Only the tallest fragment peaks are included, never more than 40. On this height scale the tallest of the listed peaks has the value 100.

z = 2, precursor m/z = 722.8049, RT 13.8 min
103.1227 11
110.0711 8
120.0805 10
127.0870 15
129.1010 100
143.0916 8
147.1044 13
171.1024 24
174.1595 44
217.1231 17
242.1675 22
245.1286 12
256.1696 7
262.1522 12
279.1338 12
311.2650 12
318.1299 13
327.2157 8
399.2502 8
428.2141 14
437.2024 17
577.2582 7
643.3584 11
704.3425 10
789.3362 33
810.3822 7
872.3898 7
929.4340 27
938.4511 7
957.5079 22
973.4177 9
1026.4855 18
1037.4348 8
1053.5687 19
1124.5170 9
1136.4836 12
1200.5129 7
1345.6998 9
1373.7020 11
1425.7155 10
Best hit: PFYTM(ox)PDAEDSR
Match probability: 80%
Precursor neutral mass: 1443.595 Da
What each peak is: 262.15 (y2+), 577.26 (y5+), 789.34 (y7+), 1037.43 (y9+), 245.13 (b2+), 973.42 (y9-CH4SO+), 1136.48 (y10-CH4SO+), 120.08 (imm(F))

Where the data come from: Proteins were subjected to digestion with trypsin.